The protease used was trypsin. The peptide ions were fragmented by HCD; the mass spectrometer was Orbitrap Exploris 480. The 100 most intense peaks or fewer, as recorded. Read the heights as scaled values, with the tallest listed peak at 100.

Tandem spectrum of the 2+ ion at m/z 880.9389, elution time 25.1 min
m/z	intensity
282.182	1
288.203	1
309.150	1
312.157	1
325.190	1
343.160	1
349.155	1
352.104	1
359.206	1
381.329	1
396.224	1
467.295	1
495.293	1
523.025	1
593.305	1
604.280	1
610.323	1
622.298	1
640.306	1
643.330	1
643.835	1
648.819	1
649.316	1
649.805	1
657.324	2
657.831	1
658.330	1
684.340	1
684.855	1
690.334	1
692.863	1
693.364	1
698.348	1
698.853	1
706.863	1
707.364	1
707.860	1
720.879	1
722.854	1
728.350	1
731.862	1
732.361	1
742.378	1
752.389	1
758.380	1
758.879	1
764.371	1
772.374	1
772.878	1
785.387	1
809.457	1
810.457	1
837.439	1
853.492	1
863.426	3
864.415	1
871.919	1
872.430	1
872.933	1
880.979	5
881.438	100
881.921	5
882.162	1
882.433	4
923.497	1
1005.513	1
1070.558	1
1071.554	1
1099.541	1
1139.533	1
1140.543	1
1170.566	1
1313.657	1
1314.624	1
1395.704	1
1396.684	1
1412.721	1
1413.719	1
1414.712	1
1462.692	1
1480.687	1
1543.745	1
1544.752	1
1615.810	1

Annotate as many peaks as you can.
349.155 y3, 282.182 b3, 396.224 b4, 495.293 b5, 610.323 b6, 809.457 b8, 923.497 b9, 1070.558 b10, 1313.657 b12, 657.324 b12++, 1412.721 b13, 706.863 b13++, 1543.745 b14, 772.374 b14++, 1462.692 y13-NH3, 593.305 b6-NH3, 648.819 b12-NH3++, 1395.704 b13-NH3, 698.348 b13-NH3++, 467.295 a5, 871.919 parent-H2O++, 872.430 parent-NH3++, 325.190 int(PIN), 343.160 int(NEV), 649.316 b12-NH3++ isotope, 657.831 b12++ isotope, 658.330 b12++ 2nd isotope, 698.853 b13-NH3++ isotope, 707.364 b13++ isotope, 707.860 b13++ 2nd isotope, 772.878 b14++ isotope, 810.457 b8 isotope, 872.933 parent-NH3++ isotope, 1071.554 b10 isotope, 1413.719 b13 isotope, 1414.712 b13 2nd isotope, 1544.752 b14 isotope

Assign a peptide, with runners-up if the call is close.
APINVDKANFNEVMAQ (confident, 99%)

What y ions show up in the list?
y3.

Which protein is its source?
Type VI secretion system-associated protein (MXAN_4807, Q1D305), residues 53 to 68.